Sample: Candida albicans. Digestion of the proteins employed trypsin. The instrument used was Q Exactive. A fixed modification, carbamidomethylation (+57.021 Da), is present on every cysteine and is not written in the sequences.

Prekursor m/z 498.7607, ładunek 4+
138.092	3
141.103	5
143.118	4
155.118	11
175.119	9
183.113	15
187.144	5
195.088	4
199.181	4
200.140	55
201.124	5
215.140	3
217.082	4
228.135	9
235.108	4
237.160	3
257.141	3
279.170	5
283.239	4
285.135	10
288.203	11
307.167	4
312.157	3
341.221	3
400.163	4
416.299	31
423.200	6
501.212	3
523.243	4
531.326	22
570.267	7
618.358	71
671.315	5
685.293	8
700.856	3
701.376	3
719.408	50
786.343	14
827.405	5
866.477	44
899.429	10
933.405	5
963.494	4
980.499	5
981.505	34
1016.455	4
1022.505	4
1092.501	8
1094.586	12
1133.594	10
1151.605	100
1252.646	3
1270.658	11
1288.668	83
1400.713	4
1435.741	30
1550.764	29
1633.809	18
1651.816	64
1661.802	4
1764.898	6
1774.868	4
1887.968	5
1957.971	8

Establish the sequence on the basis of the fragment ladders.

A neutral mass of 1991.014 Da follows from the precursor at m/z 498.7607 with charge 4+.

y ladder, starting at 19.018 for water plus a proton, read from the C-terminus:
y1 175.119: +156.101 = R
y2 288.203: +113.084 = L/I
y3 416.299: +128.096 = K
y4 531.326: +115.027 = D
y5 618.358: +87.032 = S
y6 719.408: +101.050 = T
y7 866.477: +147.069 = F
y8 981.505: +115.028 = D
y9 1094.586: +113.081 = L/I
y10 1151.605: +57.019 = G
y11 1288.668: +137.063 = H
y12 1435.741: +147.073 = F
y13 1550.764: +115.023 = maybe D
y14 1651.816: +101.052 = T
y15 1764.898: +113.082 = L/I
What is left from the last y ion to MH+: 227.12 = a gap that fits A + R, or L/I + N, or Q + V (order open)

b series read N-terminus first; origin at a proton (1.007):
b2 228.135: +227.128 = a gap that fits A + R, or L/I + N, or Q + V (order open)
b3 341.221: +113.086 = L/I

These steps get as far as [227.128]LT[115.023]FHGLDFTSDKLR, leaving the gaps open. Each L may be isoleucine.

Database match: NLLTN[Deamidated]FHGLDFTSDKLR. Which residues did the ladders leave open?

- NL: calculated 227.127, observed 227.128
- N[Deamidated]: calculated 115.027, observed 115.023
The peptide's calculated mass is 1991.011 Da.

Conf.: probable
Assignments:
175.119	y1
187.144	int LT-CO
195.088	int HG
200.140	a2
215.140	int LT
217.082	int TN[Deamidated]
228.135	b2
257.141	int FH-CO
285.135	int FH
288.203	y2
341.221	b3
400.163	int N[Deamidated]FH
416.299	y3
423.200	int HGLD
501.212	int TN[Deamidated]FH
531.326	y4
618.358	y5
719.408	y6
866.477	y7
963.494	y8-H2O
981.505	y8
1094.586	y9
1133.594	y10-H2O
1151.605	y10
1270.658	y11-H2O
1288.668	y11
1435.741	y12
1550.764	y13
1633.809	y14-H2O
1651.816	y14
1764.898	y15